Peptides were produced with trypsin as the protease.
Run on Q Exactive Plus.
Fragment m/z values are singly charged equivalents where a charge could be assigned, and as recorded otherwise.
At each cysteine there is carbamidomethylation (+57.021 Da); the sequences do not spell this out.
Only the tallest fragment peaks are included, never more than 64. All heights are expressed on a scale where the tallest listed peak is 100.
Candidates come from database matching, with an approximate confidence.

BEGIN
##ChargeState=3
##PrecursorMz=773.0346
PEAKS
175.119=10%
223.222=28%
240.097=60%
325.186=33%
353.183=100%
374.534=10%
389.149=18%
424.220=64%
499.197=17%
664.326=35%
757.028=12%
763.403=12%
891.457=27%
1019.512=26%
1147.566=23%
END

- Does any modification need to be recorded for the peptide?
  The answer is yes: cyclisation to pyroglutamate on the N-terminus.

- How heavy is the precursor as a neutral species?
  2316.082 Da, from (m/z − 1.00728) × 3.

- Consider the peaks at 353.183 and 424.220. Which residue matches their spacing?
  The distance between the peaks is 71.037, which fits the residue mass of alanine (A), 71.037.

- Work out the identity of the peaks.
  {"353.183": "b(3)", "424.220": "b(4)", "240.097": "b(2)", "664.326": "y(5)", "325.186": "a(3)", "891.457": "y(7)", "1019.512": "y(8)", "1147.566": "y(9)", "389.149": "int QME", "763.403": "y(6)", "175.119": "y(1)"}

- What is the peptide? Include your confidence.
  [-17.0265]-QQIAMQMEQVQQQVNMMLR (0.99)

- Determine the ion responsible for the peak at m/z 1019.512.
  m/z: 1019.512 | Ion: y(8) | Description: the last 8 residues (QQVNMMLR), charge 1+